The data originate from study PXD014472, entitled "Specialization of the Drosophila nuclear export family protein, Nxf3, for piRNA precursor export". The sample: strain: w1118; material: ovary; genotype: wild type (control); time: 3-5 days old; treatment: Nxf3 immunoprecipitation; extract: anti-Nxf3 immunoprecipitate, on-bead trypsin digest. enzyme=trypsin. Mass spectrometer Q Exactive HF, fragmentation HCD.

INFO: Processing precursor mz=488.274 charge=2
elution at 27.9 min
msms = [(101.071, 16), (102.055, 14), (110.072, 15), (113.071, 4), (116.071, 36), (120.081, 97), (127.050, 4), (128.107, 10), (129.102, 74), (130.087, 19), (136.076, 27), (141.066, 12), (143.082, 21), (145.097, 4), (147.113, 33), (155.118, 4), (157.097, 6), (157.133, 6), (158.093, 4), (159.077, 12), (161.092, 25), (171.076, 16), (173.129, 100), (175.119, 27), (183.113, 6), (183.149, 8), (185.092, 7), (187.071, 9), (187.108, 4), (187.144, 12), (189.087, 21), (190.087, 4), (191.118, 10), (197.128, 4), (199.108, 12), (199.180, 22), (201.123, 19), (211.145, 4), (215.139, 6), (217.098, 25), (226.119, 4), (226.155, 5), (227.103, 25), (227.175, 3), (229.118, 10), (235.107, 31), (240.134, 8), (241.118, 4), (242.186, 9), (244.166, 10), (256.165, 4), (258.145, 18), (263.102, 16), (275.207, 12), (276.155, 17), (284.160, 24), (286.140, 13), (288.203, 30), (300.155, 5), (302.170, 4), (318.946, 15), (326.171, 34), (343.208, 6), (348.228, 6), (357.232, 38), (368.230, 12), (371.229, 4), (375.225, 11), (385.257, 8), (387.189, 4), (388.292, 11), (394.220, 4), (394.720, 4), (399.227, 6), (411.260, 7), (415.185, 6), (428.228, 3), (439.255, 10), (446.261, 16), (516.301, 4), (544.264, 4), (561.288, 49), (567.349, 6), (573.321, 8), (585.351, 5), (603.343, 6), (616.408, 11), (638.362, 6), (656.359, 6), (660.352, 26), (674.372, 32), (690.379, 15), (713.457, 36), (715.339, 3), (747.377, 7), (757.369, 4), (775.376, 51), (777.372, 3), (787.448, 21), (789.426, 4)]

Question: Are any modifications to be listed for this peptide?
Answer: Yes, as follows: deamidation on N5.

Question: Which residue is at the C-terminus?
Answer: Lysine (K)

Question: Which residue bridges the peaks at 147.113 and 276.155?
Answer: A residue mass of 129.043, that of glutamate (E), matches the observed gap of 129.042.

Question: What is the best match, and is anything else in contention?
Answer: STLIN(deam)AVEK (prob. 0.99)

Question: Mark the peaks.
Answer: 129.10 y1-H2O; 561.29 y5; 147.11 y1; 674.37 y6; 161.09 a2; 284.16 b3-H2O; 189.09 b2; 130.09 y1-NH3; 258.15 y2-H2O; 276.16 y2; 446.26 y4; 171.08 b2-H2O; 102.06 imm. E; 286.14 N(deam)AV internal; 375.23 y3; 415.19 N(deam)AVE internal; 399.23 IN(deam)AV internal; 656.36 y6-H2O; 300.16 IN(deam)A internal; 544.26 y5-NH3; 302.17 b3

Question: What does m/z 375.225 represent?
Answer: m/z 375.225, ion y3, the last 3 residues (VEK), charge 1+.

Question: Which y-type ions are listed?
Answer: y1, y2, y3, y4, y5 and y6.

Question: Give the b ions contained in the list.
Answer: b2 and b3.